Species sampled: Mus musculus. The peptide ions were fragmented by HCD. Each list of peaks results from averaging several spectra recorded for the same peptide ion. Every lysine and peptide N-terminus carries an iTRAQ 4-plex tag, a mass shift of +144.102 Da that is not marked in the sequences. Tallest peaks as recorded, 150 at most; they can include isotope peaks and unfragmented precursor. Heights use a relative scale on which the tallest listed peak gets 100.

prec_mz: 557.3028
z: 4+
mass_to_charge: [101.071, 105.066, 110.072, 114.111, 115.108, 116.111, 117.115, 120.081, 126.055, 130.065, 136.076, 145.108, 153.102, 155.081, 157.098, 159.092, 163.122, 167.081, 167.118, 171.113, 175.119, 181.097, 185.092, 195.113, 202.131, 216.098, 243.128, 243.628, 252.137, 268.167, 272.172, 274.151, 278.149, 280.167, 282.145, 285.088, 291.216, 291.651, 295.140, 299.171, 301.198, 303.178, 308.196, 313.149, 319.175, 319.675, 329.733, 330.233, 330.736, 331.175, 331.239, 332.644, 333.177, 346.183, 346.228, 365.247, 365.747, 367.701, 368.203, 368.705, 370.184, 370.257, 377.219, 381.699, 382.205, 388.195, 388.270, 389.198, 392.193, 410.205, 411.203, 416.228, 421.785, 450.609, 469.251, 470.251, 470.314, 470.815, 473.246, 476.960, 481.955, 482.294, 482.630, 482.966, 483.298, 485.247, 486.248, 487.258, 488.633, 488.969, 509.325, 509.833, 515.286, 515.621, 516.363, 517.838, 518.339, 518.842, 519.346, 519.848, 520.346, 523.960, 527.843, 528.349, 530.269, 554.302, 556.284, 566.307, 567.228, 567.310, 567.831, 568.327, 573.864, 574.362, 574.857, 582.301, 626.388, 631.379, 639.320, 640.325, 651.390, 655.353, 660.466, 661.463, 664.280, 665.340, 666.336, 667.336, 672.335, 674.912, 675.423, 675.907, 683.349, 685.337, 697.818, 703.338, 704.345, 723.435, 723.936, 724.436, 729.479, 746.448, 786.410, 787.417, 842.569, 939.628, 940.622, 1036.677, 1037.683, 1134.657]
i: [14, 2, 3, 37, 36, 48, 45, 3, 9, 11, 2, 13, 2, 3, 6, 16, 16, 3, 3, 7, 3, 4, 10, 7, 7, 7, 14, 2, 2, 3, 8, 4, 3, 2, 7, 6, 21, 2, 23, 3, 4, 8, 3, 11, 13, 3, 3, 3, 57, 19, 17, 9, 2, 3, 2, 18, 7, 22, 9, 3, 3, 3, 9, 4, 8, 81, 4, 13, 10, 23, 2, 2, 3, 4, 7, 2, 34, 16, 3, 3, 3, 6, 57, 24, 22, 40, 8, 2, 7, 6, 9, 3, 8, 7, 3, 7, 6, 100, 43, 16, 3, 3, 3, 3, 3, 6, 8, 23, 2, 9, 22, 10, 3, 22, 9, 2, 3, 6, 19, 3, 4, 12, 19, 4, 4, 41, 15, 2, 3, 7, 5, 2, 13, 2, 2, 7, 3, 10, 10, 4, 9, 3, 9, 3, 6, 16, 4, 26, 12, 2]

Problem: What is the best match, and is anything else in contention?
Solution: GEGPPTPPSQPPLS(+79.97)PKK (prob. 99%)

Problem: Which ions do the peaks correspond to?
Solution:
291.216,y1
660.466,y3
330.736,y3++
1134.657,y7
567.831,y7++
515.286,y11+++
202.131,b1
331.175,b2
388.195,b3
485.247,b4
582.301,b5
683.349,b6
365.247,y4-H3PO4++
842.569,y5-H3PO4
421.785,y5-H3PO4++
939.628,y6-H3PO4
470.314,y6-H3PO4++
1036.677,y7-H3PO4
518.842,y7-H3PO4++
626.388,y9-H3PO4++
674.912,y10-H3PO4++
723.435,y11-H3PO4++
370.184,b3-H2O
665.340,b6-H2O
303.178,a2
554.302,a5
655.353,a6
155.081,int. GP
157.098,int. PS-CO
167.081,int. PS-H2O
167.118,int. PP-CO
185.092,int. PS
195.113,int. PP
216.098,int. SQ
252.137,int. GPP
282.145,int. PPS
295.140,int. PSQ-H2O
308.196,int. PPL
313.149,int. PSQ
370.257,int. PK
410.205,int. PPSQ
101.071,immonium Q
145.108,tag ion
114.111,reporter ion
115.108,reporter ion
116.111,reporter ion
117.115,reporter ion
331.239,y3++ isotope
365.747,y4-H3PO4++ isotope
389.198,b3 isotope
411.203,int. PPSQ isotope
470.815,y6-H3PO4++ isotope
486.248,b4 isotope
487.258,b4 2nd isotope
515.621,y11+++ isotope
519.346,y7-H3PO4++ isotope
519.848,y7-H3PO4++ 2nd isotope
520.346,y7-H3PO4++ 3rd isotope
568.327,y7++ isotope
661.463,y3 isotope
666.336,b6-H2O isotope
667.336,b6-H2O 2nd isotope
675.423,y10-H3PO4++ isotope
723.936,y11-H3PO4++ isotope
724.436,y11-H3PO4++ 2nd isotope
940.622,y6-H3PO4 isotope
1037.683,y7-H3PO4 isotope

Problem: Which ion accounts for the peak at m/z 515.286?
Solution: For m/z 515.286, the assignment is y11+++: the last 11 residues (PPSQPPLSPKK), charge 3+.

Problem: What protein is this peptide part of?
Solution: Phosphatidylinositol 3,4,5-trisphosphate 5-phosphatase 1 (Inpp5d, Q9ES52), residues 959 to 975.

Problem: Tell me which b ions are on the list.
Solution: b1, b2, b3, b4, b5 and b6.